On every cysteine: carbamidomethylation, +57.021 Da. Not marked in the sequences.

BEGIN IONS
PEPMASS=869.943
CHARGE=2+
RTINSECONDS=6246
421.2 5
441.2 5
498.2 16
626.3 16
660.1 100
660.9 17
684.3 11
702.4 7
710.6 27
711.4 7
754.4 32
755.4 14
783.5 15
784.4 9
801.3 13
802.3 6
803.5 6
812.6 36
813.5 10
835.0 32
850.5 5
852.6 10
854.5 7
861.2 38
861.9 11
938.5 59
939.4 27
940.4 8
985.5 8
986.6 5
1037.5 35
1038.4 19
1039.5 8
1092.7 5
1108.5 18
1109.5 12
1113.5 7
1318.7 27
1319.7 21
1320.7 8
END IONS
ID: DGFTPLAVALQQGHER [confident, 99%]
Cleavages seen: 10 of 15
From protein: Ankyrin-2 (CGI_10019530, K1Q086)
Species: Magallana gigas
Observed mass: 1737.871 Da
Residues the ladder does not order: G2-F3, P5-L6, A9-L10, H14-R16
What each peak is:
* 660.1 = y12^2
* 938.5 = y8
* 861.2 = p-H2O^2
* 812.6 = y15^2
* 1037.5 = y9
* 754.4 = y6
* 939.4 = y8 isotope
* 1318.7 = y12
* 710.6 = y13^2
* 1319.7 = y12 isotope
* 1038.4 = y9 isotope
* 1108.5 = y10
* 626.3 = y5
* 498.2 = y4
* 783.5 = b8-H2O
* 755.4 = y6 isotope
* 801.3 = b8
* 1109.5 = y10 isotope
* 684.3 = b7-H2O
* 784.4 = b8-H2O isotope
* 985.5 = b10
* 854.5 = b9-H2O
* 702.4 = b7
* 1113.5 = b11
* 802.3 = b8 isotope
* 850.5 = y7-NH3
* 441.2 = y3
* 421.2 = b4
* 986.6 = b10 isotope

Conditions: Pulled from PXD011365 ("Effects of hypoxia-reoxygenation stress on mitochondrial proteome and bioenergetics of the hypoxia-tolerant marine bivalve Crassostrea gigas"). Sample: Magallana gigas. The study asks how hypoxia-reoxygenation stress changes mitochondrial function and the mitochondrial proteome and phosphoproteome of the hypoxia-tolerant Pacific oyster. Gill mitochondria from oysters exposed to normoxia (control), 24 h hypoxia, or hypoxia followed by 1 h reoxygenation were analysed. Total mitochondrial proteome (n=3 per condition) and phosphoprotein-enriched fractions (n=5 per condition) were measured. Proteins were cut into peptides with trypsin. Fragmentation was carried out by CID. The fragment scans are low resolution (about ±0.5 m/z).